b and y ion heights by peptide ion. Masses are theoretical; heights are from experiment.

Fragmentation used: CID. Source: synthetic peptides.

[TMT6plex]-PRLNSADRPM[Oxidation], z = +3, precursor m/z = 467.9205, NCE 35
263.1060:111 (y2)
355.7292:222 (b4^2)
403.6767:111 (y7^2)
419.2071:1000 (y3)
434.7637:333 (b6^2)
492.2772:556 (b7^2)
534.2341:222 (y4)
570.3278:222 (b8^2)
618.8541:556 (b9^2)

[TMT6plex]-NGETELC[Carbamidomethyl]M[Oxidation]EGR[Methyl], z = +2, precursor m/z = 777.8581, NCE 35
246.1561:380 (y2)
341.6360:20 (y5^2)
344.2131:230 (b1)
375.1987:60 (y3)
401.2346:120 (b2)
462.6993:20 (y7^2)
513.2231:50 (y8^2)
522.2341:30 (y4)
530.2772:630 (b3)
577.7444:10 (y9^2)
606.2552:20 (y10^2)
631.3249:190 (b4)
682.2647:120 (y5)
760.3675:1000 (b5)
795.3488:250 (y6)
873.4515:640 (b6)
924.3914:80 (y7)
1025.4391:370 (y8)
1033.4822:410 (b7)
1154.4817:50 (y9)
1180.5176:70 (b8)
1211.5031:160 (y10)
1309.5602:390 (b9)
1366.5817:160 (b10)

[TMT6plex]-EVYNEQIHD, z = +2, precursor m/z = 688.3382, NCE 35
271.1037:340 (y2)
359.2128:40 (b1)
384.1878:80 (y3)
458.2812:70 (b2)
459.7012:10 (y7^2)
512.2463:40 (y4)
621.8195:960 (b8^2)
641.2889:80 (y5)
735.3875:80 (b4)
755.3318:20 (y6)
864.4301:150 (b5)
918.3952:20 (y7)
992.4886:460 (b6)
1017.4636:20 (y8)
1105.5728:1000 (b7)

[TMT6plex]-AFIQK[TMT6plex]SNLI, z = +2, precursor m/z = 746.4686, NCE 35
301.2073:80 (b1)
448.2757:130 (b2)
523.8418:180 (b5^2)
561.3598:110 (b3)
567.3578:120 (b6^2)
624.3793:520 (b7^2)
680.9213:1000 (b8^2)
689.4184:460 (b4)
803.5188:120 (y5)
931.5774:140 (y6)
1044.6615:110 (y7)
1046.6763:30 (b5)
1133.7083:20 (b6)
1191.7299:120 (y8)

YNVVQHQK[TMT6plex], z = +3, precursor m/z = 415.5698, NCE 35
278.1135:240 (b2)
321.2003:70 (y3^2)
376.2757:210 (y1)
377.1819:190 (b3)
385.2296:210 (y4^2)
435.2169:530 (b7^2)
476.2504:30 (b4)
484.2979:1000 (y6^2)
504.3343:30 (y2)
541.3194:270 (y7^2)
641.3932:10 (y3)

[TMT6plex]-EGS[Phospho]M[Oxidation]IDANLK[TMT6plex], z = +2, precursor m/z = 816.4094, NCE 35
359.2128:100 (b1)
376.2757:180 (y1)
416.2343:60 (b2)
489.3598:80 (y2)
583.2326:20 (b3)
603.4027:120 (y3)
674.4398:1000 (y4)
730.2680:30 (b4)
789.4668:250 (y5)
843.3521:130 (b5)
902.5508:110 (y6)
958.3790:490 (b6)
1029.4161:50 (b7)
1049.5863:270 (y7)
1143.4591:40 (b8)
1216.5846:10 (y8)
1256.5431:80 (b9)
1273.6061:50 (y9)